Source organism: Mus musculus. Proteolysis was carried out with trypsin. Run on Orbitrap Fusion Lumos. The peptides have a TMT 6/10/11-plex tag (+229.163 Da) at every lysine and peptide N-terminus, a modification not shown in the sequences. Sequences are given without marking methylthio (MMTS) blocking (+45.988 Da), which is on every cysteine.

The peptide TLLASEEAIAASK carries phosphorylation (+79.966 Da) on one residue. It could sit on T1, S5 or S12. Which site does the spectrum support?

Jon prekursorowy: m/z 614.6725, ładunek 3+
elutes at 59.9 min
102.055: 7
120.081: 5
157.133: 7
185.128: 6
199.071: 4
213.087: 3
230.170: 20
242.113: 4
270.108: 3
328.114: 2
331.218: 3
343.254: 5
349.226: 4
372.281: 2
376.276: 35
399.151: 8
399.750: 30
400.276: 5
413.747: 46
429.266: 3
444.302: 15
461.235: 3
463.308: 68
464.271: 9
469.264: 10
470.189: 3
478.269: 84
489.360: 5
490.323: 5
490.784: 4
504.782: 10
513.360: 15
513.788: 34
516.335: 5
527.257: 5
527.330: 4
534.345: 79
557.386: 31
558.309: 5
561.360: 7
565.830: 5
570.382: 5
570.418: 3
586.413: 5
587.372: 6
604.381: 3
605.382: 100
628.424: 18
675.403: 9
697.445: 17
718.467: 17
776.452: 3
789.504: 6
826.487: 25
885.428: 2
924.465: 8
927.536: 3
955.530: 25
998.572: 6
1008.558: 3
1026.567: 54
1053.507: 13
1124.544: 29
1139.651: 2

b2 at 444.302, b3 at 557.386 and b4 at 628.424 will fit S5 but will not fit T1. Localization to S5 is in line with y2 at 463.308, y3 at 534.345 and y4 at 605.382; localization to S12 is not. The peptide is TLLAS(+79.97)EEAIAASK, with the modification on S5.

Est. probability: 0.99
Fragment ions: y4 = 605.382 | y3 = 534.345 | y2 = 463.308 | b8-H3PO4 = 1026.567 | y1 = 376.276 | b3 = 557.386 | b8 = 1124.544 | b6-H3PO4 = 826.487 | b7-H3PO4 = 955.530 | intact tag = 230.170 | b4 = 628.424 | y5 = 718.467 | b5-H3PO4 = 697.445 | b2 = 444.302 | b7 = 1053.507 | b6 = 924.465 | internal LA-CO = 157.133 | immonium E = 102.055 | internal LA = 185.128 | y6 = 789.504 | y4-H2O = 587.372 | y3-H2O = 516.335 | b1 = 331.218 | b9-H3PO4 = 1139.651